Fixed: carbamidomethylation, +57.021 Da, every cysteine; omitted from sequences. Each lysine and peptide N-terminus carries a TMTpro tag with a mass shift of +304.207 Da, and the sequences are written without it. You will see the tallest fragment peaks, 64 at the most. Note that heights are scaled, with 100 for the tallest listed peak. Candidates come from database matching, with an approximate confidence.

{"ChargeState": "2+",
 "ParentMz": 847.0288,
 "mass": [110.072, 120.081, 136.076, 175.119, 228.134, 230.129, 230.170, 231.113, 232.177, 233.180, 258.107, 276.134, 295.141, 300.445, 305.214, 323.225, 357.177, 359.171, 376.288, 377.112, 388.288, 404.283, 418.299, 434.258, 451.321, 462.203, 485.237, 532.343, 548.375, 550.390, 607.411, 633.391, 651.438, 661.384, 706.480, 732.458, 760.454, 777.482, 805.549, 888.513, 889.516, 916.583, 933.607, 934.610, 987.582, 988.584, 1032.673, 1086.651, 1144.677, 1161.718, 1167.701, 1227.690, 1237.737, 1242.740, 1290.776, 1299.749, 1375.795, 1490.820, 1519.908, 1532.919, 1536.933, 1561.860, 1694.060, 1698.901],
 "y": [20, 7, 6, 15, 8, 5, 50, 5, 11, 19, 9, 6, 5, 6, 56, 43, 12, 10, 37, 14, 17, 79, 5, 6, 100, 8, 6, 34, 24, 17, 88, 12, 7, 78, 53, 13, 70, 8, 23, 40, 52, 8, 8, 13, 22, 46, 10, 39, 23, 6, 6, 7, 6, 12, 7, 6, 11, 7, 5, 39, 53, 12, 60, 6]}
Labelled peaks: 451.321 -> y1 +K, 550.390 -> y2 +V, 607.411 -> y3 +G, 706.480 -> y4 +V, 805.549 -> y5 +V, 933.607 -> y6 +Q, 1032.673 -> y7 +V, 1161.718 -> y8 +E, 404.283 -> b1 +V, 532.343 -> b2 +Q, 661.384 -> b3 +E, 760.454 -> b4 +V, 888.513 -> b5 +Q, 987.582 -> b6 +V, 1086.651 -> b7 +V, 1242.740 -> b9 +GV, 916.583 -> y6-NH3, 376.288 -> a1, 633.391 -> a3, 732.458 -> a4, 228.134 -> internal VQ, 258.107 -> internal QE, 357.177 -> internal QEV, 485.237 -> internal QEVQ, 305.214 -> whole tag
Sequence: VQEVQVVGVK - 0.99
Mods: only the fixed ones; Error: -0.0 ppm; Matched intensity: 56%; Backbone bonds with an ion: 9 of 9; Source protein: Medium-chain acyl-CoA ligase ACSF2, mitochondrial (ACSF2, Q96CM8); Observed mass: 1692.043 Da; Order taken from the database: none

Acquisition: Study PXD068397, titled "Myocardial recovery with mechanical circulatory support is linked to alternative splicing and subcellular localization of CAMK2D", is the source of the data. The sample derives from Homo sapiens. Digestion enzyme: trypsin. Instrument used: Q Exactive HF-X. These are deconvoluted peaks, so an ion of higher charge, the precursor included, can appear at its 1+ m/z.